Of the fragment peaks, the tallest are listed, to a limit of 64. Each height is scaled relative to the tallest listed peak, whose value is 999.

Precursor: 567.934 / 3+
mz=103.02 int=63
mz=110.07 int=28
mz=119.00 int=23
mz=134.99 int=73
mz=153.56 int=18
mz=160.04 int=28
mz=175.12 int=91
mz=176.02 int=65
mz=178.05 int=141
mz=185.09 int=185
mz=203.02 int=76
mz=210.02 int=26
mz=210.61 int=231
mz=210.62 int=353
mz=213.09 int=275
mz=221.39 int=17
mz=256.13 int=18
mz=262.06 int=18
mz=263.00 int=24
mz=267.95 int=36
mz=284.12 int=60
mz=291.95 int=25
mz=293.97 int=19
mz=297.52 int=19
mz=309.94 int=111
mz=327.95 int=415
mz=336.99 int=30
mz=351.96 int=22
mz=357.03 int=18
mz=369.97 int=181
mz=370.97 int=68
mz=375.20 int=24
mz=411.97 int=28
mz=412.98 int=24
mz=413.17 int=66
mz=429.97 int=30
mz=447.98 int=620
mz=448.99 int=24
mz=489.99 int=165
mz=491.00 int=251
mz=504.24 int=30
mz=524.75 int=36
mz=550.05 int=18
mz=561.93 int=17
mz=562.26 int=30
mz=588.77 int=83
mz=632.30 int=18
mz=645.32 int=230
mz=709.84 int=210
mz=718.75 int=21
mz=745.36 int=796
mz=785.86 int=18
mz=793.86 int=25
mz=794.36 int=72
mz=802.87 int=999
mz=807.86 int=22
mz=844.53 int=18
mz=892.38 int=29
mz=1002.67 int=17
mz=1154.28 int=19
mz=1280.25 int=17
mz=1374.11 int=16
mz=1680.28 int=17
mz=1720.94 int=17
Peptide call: PDAELQRMEQEAER
Conf.: confident
Modified residues: none; Formula: C68H112N22O27S; Theoretical neutral mass: 1700.7788 Da; Explained intensity: 49%; Cleavages seen: 11 of 13; Measured neutral mass: 1700.780 Da; Stretches of unproven order: M8-E9, A12-E13
Peak labels:
mz=103.02 int=63 "unknown"
mz=110.07 int=28 "unknown"
mz=119.00 int=23 "unknown"
mz=134.99 int=73 "unknown"
mz=153.56 int=18 "unknown"
mz=160.04 int=28 "unknown"
mz=175.12 int=91 "y_1"
mz=176.02 int=65 "unknown"
mz=178.05 int=141 "unknown"
mz=185.09 int=185 "a_2"
mz=203.02 int=76 "unknown"
mz=210.02 int=26 "unknown"
mz=210.61 int=231 "unknown"
mz=210.62 int=353 "unknown"
mz=213.09 int=275 "b_2"
mz=221.39 int=17 "unknown"
mz=256.13 int=18 "a_3"
mz=262.06 int=18 "unknown"
mz=263.00 int=24 "unknown"
mz=267.95 int=36 "unknown"
mz=284.12 int=60 "b_3"
mz=291.95 int=25 "unknown"
mz=293.97 int=19 "unknown"
mz=297.52 int=19 "unknown"
mz=309.94 int=111 "unknown"
mz=327.95 int=415 "unknown"
mz=336.99 int=30 "unknown"
mz=351.96 int=22 "unknown"
mz=357.03 int=18 "unknown"
mz=369.97 int=181 "unknown"
mz=370.97 int=68 "unknown"
mz=375.20 int=24 "y_3"
mz=411.97 int=28 "unknown"
mz=412.98 int=24 "unknown"
mz=413.17 int=66 "b_4"
mz=429.97 int=30 "unknown"
mz=447.98 int=620 "unknown"
mz=448.99 int=24 "unknown"
mz=489.99 int=165 "unknown"
mz=491.00 int=251 "unknown"
mz=504.24 int=30 "y_4"
mz=524.75 int=36 "y_8 2+"
mz=550.05 int=18 "unknown"
mz=561.93 int=17 "p-H2O 3+"
mz=562.26 int=30 "p-NH3 3+"
mz=588.77 int=83 "y_9 2+"
mz=632.30 int=18 "y_5"
mz=645.32 int=230 "y_10 2+"
mz=709.84 int=210 "y_11 2+"
mz=718.75 int=21 "unknown"
mz=745.36 int=796 "y_12 2+"
mz=785.86 int=18 "unknown"
mz=793.86 int=25 "y_13-H2O 2+"
mz=794.36 int=72 "y_13-NH3 2+"
mz=802.87 int=999 "y_13 2+"
mz=807.86 int=22 "unknown"
mz=844.53 int=18 "unknown"
mz=892.38 int=29 "y_7"
mz=1002.67 int=17 "unknown"
mz=1154.28 int=19 "unknown"
mz=1280.25 int=17 "unknown"
mz=1374.11 int=16 "unknown"
mz=1680.28 int=17 "unknown"
mz=1720.94 int=17 "unknown"

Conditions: Material from Homo sapiens was analysed. The sample: strain: U2OS; material: cells; extract: SUMO-modified peptides enriched; method: Q Exactive HF, unfractionated; fraction: unfractionated. The fragmentation method was HCD.